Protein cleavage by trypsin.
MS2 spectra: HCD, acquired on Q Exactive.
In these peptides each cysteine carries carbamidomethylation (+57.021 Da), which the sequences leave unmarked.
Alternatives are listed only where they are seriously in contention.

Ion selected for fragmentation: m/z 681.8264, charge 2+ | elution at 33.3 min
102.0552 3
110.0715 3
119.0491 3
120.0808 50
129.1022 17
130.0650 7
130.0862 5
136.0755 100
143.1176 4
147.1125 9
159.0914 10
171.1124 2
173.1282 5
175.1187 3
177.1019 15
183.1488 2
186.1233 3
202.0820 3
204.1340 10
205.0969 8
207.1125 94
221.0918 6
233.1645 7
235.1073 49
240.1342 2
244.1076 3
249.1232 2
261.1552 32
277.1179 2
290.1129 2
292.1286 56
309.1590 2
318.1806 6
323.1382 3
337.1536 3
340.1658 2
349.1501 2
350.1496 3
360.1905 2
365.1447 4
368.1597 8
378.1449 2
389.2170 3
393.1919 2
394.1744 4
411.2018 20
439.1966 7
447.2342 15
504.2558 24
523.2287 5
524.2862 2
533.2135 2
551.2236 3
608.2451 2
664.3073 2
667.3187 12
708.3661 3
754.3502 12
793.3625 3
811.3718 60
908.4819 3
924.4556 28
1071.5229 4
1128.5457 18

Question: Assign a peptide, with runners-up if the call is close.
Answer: AYGFIGSYGWGGK, secure

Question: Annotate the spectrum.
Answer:
- immonium F, 120.0808
- y1-H2O, 129.1022
- y1-NH3, 130.0862
- immonium Y, 136.0755
- internal IG-CO, 143.1176
- y1, 147.1125
- immonium W, 159.0914
- internal IG, 171.1124
- internal GF-CO, 177.1019
- y2-H2O, 186.1233
- y2, 204.1340
- internal GF, 205.0969
- a2, 207.1125
- internal YG, 221.0918
- b2, 235.1073
- internal GW, 244.1076
- y3, 261.1552
- b3, 292.1286
- internal GFI, 318.1806
- internal GSYG, 365.1447
- internal YGF, 368.1597
- a4, 411.2018
- b4, 439.1966
- y4, 447.2342
- y5, 504.2558
- y6, 667.3187
- y7, 754.3502
- y8-H2O, 793.3625
- y8, 811.3718
- y9, 924.4556
- y10, 1071.5229
- y11, 1128.5457

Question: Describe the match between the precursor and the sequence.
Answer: The calculated value is m/z 681.8275, and the resulting error is -1.6 ppm.

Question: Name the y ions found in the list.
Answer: y1, y2, y3, y4, y5, y6, y7, y8, y9, y10 and y11.

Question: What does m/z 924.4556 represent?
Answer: It is y9 at m/z 924.4556: the last 9 residues (IGSYGWGGK), charge 1+.